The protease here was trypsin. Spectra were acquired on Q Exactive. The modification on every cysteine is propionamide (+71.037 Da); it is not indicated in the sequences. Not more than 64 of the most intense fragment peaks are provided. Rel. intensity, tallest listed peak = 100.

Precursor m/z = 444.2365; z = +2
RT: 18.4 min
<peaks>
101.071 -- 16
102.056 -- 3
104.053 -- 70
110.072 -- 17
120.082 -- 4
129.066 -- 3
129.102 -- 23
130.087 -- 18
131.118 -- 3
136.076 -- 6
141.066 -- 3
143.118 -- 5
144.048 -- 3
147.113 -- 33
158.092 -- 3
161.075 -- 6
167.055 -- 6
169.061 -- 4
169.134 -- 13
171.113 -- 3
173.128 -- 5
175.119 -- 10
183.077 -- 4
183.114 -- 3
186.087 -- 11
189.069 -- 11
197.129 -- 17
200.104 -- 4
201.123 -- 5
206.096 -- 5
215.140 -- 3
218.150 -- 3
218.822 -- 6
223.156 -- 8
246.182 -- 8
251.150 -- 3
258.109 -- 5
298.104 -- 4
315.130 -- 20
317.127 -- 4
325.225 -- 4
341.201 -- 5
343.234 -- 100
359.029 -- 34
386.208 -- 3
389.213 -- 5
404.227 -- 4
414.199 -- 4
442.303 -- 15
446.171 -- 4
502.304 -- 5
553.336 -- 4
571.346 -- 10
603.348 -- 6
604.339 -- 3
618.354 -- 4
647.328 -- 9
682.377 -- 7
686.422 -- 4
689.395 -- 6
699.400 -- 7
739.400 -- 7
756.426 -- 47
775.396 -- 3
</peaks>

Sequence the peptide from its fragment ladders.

From precursor m/z 444.2365 and charge 2+, the neutral mass comes to 886.458 Da.

With water plus a proton (19.018) as the starting point, the y ladder from the C-terminus reads:
y1 147.113: +128.095 = K
y2 246.182: +99.069 = V
y3 343.234: +97.052 = P
y4 442.303: +99.069 = V
y5 571.346: +129.043 = E
y6 699.400: +128.054 = Q
y7 756.426: +57.026 = G
The gap from the last y ion to the whole peptide (MH+) is 131.04, which corresponds to M

The b-ion series, read from the N-terminus, with a start of 1.007 (one proton):
b2 189.069: +188.062 = a gap, perhaps G + M, or S + T
b3 317.127: +128.058 = Q
b4 446.171: +129.044 = E

The matching peptide is MGQEVPVK; 886.458 Da is its calculated mass.

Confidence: firm
Fragment ions: 101.071 (immonium Q); 102.056 (immonium E); 104.053 (immonium M); 129.102 (y1-H2O); 130.087 (y1-NH3); 147.113 (y1); 158.092 (internal-GQ-CO); 161.075 (a2); 169.134 (internal-VP-CO); 186.087 (internal-GQ); 189.069 (b2); 197.129 (internal-VP); 246.182 (y2); 258.109 (internal-QE); 315.130 (internal-GQE); 317.127 (b3); 325.225 (y3-H2O); 341.201 (y6-H2O++); 343.234 (y3); 414.199 (internal-GQEV); 442.303 (y4); 446.171 (b4); 553.336 (y5-H2O); 571.346 (y5); 682.377 (y6-NH3); 699.400 (y6); 739.400 (y7-NH3); 756.426 (y7)